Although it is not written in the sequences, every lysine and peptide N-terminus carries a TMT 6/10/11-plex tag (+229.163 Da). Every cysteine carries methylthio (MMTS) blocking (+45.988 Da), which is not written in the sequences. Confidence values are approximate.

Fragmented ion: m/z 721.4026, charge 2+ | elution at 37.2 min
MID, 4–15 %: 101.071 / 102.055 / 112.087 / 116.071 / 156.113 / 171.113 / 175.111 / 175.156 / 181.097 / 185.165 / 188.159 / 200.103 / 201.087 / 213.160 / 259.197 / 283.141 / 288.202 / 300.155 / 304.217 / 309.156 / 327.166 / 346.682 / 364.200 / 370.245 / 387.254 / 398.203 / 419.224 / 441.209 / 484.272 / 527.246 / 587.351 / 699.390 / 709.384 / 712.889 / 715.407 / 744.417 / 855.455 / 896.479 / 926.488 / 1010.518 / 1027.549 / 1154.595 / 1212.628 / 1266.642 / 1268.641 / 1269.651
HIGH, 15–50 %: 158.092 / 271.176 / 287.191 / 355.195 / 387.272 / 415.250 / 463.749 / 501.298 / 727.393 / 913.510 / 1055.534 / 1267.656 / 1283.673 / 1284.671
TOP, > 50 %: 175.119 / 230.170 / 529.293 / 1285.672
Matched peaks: 175.12 y1, 529.29 b3, 230.17 cleaved tag, 913.51 y8, 415.25 b2, 1055.53 b8, 287.19 b1, 158.09 y1-17, 501.30 a3, 271.18 y2-17, 387.27 y3, 727.39 b5, 1027.55 y9, 926.49 b7, 712.89 p-17^2, 527.25 int. PTQAE, 855.46 b6, 387.25 a2, 587.35 y5, 309.16 int. PTQ-18, 327.17 int. PTQ, 112.09 immonium R-17, 259.20 a1, 201.09 int. AE, 288.20 y2, 300.16 int. AEV, 102.06 immonium E, 101.07 immonium Q, 715.41 y6, 1154.60 b9, 200.10 int. QA, 1010.52 y9-17, 398.20 int. PTQA, 896.48 y8-17, 185.17 int. VL-28, 709.38 b5-18, 441.21 int. QNPT, 370.25 y3-17, 213.16 int. VL
Best candidate: GQNPTQAEVLR
Assignment confidence: confident, 99%
Molecular formula: C58[13C]4H105N18[15N]O20
Monoisotopic mass: 1440.7888 Da
Precursor mass error: +1.3 ppm
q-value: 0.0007
Source protein: Myosin light chain 3 (MYL3, A0A5F9C659)
Protein positions: 153-163
Protein's organism: Oryctolagus cuniculus
Stretches of unproven order: P4-T5

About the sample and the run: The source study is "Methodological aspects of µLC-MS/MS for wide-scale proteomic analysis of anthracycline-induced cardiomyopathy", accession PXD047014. Origin (species): Oryctolagus cuniculus. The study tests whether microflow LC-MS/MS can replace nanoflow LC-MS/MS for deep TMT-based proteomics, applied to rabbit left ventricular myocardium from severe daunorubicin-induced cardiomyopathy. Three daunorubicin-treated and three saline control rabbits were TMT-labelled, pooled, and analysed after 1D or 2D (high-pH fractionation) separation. LV myocardium lysed in SDC/urea, TCEP/MMTS, acetone precipitation, Lys-C/trypsin digestion, TMT 10-plex labelling and pooling, high-pH reversed-phase fractionation, microflow (HALO C18, 1 mm) or nanoflow LC on Q Exactive Plus, positive mode MS2. Recorded for this sample: strain: New Zealand White; material: left ventricular myocardium; tmt channels: daunorubicin-treated and saline control, 3 animals each. Enzymatic digestion was performed using trypsin. The fragmentation method was HCD.